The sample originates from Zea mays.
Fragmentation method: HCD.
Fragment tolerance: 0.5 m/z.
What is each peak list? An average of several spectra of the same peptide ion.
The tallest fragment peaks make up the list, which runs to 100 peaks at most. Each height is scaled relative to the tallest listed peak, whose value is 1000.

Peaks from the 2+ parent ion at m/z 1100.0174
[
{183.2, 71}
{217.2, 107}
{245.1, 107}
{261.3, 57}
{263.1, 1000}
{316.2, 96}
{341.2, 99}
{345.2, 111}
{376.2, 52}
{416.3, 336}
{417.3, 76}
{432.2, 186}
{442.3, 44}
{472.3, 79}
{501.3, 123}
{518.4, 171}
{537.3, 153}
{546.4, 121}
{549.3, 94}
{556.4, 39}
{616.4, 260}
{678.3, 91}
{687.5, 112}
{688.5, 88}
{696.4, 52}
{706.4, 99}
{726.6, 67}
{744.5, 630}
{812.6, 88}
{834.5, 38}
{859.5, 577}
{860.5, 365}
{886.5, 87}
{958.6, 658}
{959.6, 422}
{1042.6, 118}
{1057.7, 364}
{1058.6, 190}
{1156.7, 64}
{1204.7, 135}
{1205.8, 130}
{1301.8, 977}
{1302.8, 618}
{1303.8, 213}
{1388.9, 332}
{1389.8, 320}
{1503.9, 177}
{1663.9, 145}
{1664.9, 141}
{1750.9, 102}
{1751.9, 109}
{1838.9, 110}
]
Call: DFVSSC[Carbamidomethyl]DSPFVVDGAEAGVLK - 99%
Modified residues: carbamidomethylation on C6
Calculated mass: 2198.0202 Da
Intensity explained: 80%
Backbone bonds with an ion: 15 of 20
Explained peaks: y4+ 416.3, y6+ 616.4, y7+ 687.5, y8+ 744.5, y9+ 859.5, y10+ 958.6, y11+ 1057.7, y12+ 1204.7, y13+ 1301.8, y14+ 1388.9, y15+ 1503.9, y16+ 1663.9, y17+ 1750.9, y20++ 1042.6, b2+ 263.1, b6+ 696.4, y8-H2O+ 726.6, b2-H2O+ 245.1, b3-NH3+ 345.2, b5-H2O+ 518.4, b6-H2O+ 678.3, y4+ M+1 417.3, y9+ M+1 860.5, y10+ M+1 959.6, y11+ M+1 1058.6, y13+ M+1 1302.8, y14+ M+1 1389.8, y16+ M+1 1664.9, y17+ M+1 1751.9